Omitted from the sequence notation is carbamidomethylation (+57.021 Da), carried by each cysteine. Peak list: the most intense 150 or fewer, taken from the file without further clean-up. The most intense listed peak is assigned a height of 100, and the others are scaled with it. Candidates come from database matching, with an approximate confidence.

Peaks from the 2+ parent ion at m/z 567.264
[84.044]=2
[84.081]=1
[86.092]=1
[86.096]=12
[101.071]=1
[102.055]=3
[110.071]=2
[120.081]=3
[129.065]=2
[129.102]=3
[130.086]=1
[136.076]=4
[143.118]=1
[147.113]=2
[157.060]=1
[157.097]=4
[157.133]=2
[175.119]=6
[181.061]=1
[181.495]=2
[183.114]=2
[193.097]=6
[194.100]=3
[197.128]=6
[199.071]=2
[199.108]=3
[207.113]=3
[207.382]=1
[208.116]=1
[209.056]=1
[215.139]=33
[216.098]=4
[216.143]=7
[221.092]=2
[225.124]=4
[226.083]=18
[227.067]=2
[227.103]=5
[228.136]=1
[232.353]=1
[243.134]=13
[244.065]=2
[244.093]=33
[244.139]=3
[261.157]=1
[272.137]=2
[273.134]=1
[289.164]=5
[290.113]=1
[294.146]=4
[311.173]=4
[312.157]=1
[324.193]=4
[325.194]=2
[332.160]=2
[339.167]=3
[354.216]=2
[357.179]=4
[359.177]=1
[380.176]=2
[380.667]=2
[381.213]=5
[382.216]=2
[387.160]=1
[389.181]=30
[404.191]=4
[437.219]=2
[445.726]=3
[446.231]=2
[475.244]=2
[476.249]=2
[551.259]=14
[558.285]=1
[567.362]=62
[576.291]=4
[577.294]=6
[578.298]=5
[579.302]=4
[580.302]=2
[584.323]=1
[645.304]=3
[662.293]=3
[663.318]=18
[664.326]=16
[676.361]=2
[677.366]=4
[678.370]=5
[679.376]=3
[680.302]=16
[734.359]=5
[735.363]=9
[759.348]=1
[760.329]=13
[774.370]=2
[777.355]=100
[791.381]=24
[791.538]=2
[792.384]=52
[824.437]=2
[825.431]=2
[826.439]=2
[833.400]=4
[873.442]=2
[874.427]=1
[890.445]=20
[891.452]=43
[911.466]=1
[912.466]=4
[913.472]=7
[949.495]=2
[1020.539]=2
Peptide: ENLPEFDRN
Certainty: 0.99
Other contenders: n/a
Elemental formula: C48H72N14O18
Explained intensity: 40%
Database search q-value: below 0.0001
Order taken from the database: E1-N2, R8-N9
Matched peaks: Imm-E-H2O = 84.044, Imm-L/I = 86.096, a1 = 102.055, Imm-F = 120.081, internal-PE-CO = 199.108, a2 = 216.098, b2-H2O = 226.083, b2-NH3 = 227.067, internal-PE = 227.103, internal-NL = 228.136, b2 = 244.093, y2-NH3 = 272.137, y2 = 289.164, b3-H2O = 339.167, b3 = 357.179, y6-H2O++ = 380.176, y6-NH3++ = 380.667, y3-NH3 = 387.160, y6++ = 389.181, y3 = 404.191, y7++ = 445.726, y7++ 13C = 446.231, y4 = 551.259, internal-PEFDR = 645.304, y5-H2O = 662.293, y5 = 680.302, y6-H2O = 759.348, y6-NH3 = 760.329, y6 = 777.355, y7 = 890.445

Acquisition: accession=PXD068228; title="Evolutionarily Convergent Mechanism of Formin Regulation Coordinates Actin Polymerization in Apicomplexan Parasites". Source organism: Toxoplasma gondii ME49. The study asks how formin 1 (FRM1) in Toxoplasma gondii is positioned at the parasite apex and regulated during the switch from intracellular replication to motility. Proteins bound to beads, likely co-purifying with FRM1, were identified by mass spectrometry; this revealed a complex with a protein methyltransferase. The enzyme used for digestion was trypsin. Measurements were performed with Orbitrap Eclipse as the instrument.